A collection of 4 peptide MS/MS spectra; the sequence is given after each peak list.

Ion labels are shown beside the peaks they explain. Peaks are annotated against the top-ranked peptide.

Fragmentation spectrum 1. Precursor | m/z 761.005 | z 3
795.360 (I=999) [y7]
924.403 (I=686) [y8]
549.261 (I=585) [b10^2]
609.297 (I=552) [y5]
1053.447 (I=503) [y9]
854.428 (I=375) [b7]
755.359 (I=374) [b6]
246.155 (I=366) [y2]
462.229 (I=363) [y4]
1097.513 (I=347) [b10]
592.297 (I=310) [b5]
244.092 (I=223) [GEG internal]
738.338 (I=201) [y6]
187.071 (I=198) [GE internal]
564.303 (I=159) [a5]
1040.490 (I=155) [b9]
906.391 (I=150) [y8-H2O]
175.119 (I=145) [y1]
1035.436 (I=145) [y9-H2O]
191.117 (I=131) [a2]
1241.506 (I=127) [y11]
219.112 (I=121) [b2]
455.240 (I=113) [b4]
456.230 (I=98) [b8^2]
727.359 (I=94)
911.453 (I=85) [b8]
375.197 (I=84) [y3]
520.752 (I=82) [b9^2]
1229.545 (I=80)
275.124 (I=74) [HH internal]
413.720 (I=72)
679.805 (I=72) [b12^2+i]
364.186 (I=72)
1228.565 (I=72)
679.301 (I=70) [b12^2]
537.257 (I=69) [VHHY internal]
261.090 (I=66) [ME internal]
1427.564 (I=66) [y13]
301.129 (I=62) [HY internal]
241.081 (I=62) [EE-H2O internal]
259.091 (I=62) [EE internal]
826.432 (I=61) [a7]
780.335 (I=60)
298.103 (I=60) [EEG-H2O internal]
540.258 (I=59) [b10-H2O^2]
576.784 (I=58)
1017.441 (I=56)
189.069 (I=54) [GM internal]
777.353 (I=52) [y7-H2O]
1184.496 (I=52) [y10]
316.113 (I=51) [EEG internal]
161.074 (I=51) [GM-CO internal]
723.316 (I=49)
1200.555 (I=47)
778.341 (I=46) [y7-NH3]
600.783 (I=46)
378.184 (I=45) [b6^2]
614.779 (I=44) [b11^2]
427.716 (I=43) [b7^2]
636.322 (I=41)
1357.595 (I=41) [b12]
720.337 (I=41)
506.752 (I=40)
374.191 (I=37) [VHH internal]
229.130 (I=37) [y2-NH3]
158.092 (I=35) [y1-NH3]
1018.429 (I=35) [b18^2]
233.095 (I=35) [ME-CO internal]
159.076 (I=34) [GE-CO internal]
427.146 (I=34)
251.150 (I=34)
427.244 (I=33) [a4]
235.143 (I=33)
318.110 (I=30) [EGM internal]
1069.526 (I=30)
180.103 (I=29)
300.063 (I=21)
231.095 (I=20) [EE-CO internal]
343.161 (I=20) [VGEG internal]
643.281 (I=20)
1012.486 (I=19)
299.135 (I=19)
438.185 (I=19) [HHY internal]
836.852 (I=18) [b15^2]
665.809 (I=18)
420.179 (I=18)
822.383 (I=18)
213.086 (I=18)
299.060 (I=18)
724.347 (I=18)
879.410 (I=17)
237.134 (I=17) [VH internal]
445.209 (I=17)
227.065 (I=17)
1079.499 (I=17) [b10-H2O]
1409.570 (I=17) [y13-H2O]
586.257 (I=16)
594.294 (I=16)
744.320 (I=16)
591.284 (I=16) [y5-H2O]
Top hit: AFVHHYVGEGMEEGEFSEAR
Assignment confidence: 0.99
Modifications: none; Chemical formula: C100H141N27O33S

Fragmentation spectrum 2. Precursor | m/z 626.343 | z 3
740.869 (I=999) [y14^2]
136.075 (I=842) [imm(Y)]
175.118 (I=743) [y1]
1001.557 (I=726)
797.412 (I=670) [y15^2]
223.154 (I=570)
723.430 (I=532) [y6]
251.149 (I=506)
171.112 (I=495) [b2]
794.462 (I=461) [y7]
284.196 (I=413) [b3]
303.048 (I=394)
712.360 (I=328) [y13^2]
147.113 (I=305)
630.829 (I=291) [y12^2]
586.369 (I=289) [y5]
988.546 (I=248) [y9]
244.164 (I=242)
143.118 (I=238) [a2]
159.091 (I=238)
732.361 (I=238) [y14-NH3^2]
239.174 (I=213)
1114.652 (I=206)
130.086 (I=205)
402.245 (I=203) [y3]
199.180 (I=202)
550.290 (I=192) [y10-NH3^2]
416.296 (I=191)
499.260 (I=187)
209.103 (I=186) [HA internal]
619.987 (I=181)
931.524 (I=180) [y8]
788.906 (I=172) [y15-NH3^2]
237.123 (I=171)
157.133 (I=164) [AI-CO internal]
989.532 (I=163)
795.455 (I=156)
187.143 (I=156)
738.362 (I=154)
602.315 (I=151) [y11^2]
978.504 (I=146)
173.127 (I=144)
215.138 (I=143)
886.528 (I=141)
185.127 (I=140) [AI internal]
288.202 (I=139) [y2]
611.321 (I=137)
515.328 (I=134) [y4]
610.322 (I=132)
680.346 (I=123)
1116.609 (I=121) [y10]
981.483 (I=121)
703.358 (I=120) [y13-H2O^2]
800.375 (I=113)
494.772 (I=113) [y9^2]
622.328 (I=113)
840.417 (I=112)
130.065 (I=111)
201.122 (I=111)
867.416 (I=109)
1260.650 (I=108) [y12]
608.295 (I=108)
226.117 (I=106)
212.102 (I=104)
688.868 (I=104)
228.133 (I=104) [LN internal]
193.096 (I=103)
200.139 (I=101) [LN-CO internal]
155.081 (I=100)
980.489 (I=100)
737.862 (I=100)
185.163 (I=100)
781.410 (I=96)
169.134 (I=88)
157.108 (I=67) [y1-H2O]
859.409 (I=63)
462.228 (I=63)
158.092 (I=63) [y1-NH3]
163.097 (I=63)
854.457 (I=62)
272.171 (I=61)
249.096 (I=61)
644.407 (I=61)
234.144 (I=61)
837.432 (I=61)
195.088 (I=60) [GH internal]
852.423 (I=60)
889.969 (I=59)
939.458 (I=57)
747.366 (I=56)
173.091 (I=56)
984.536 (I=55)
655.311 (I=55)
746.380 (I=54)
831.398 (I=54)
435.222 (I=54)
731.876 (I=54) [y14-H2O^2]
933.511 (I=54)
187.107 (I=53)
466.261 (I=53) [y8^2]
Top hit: VAILGYGSQGHAHALNLR
Assignment confidence: 0.99
Modifications: none; Chemical formula: C83H133N27O23

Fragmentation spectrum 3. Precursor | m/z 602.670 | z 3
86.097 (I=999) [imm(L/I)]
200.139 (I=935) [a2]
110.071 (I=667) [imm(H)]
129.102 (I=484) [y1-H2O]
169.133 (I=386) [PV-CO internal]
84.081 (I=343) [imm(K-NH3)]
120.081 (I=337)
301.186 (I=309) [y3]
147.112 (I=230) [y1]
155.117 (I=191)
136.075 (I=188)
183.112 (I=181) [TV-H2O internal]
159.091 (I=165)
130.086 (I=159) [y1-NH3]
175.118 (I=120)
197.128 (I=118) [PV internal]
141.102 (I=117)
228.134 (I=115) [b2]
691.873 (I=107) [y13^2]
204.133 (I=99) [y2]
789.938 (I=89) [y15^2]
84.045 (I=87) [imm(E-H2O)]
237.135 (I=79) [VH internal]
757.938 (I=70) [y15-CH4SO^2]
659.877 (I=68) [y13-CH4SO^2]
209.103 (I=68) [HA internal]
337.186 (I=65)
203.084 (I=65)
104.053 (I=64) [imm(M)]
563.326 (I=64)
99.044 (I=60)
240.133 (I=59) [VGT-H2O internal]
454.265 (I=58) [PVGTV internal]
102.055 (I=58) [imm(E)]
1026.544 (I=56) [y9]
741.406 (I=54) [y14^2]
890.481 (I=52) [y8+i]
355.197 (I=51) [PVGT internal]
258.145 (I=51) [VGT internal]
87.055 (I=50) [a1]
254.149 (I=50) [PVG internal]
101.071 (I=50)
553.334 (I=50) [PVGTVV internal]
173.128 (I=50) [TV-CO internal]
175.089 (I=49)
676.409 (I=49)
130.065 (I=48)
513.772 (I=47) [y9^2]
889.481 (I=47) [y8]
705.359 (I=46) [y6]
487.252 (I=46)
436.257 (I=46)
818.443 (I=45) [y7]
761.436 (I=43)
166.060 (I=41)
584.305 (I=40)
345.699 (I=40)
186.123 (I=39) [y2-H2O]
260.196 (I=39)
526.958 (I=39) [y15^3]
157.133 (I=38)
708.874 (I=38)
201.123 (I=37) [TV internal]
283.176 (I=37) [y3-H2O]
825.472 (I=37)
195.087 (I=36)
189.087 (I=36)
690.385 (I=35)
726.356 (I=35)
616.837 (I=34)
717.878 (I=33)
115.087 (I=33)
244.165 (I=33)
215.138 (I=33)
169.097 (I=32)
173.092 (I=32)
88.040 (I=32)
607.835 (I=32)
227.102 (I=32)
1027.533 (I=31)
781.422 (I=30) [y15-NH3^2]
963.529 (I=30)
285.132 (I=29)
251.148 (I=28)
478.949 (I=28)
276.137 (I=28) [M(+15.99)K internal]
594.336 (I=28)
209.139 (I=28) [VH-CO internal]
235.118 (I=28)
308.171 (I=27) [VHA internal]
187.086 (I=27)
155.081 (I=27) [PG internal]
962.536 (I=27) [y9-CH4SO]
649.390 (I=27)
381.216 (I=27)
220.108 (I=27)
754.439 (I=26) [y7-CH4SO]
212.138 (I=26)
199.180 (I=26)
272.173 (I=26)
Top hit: NIPVGTVVHAIEM(+15.99)KPGK
Assignment confidence: 0.99
Modifications: oxidation on M13; Chemical formula: C80H136N22O23S

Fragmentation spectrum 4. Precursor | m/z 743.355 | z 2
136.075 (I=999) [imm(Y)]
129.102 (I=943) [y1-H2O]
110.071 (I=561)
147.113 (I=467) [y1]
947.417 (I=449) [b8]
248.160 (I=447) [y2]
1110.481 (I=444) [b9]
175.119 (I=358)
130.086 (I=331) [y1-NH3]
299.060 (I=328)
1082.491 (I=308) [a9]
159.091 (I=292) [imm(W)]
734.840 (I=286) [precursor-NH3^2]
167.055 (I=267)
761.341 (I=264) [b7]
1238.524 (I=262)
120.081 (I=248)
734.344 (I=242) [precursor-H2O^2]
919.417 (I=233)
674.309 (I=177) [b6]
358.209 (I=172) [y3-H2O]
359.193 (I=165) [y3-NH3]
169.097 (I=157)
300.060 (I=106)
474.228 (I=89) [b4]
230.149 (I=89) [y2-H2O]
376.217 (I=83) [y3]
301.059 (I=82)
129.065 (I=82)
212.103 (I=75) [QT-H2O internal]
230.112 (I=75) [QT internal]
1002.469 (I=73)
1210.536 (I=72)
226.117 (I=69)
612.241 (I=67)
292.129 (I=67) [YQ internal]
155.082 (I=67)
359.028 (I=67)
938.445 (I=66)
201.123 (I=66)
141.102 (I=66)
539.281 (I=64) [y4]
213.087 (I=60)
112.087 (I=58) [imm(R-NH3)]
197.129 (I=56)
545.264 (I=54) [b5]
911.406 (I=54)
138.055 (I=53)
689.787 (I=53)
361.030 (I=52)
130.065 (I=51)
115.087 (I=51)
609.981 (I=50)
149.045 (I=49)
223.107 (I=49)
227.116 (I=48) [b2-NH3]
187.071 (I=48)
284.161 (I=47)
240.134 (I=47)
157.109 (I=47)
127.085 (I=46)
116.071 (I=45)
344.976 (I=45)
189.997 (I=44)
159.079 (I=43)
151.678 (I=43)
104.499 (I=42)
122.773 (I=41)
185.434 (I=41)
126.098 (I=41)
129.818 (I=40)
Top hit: SRTEAESWYQTK
Assignment confidence: 0.98
Modifications: none; Chemical formula: C64H96N18O23

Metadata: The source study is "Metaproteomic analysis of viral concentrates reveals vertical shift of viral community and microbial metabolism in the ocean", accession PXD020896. enzyme=trypsin. Acquired on Q Exactive with HCD.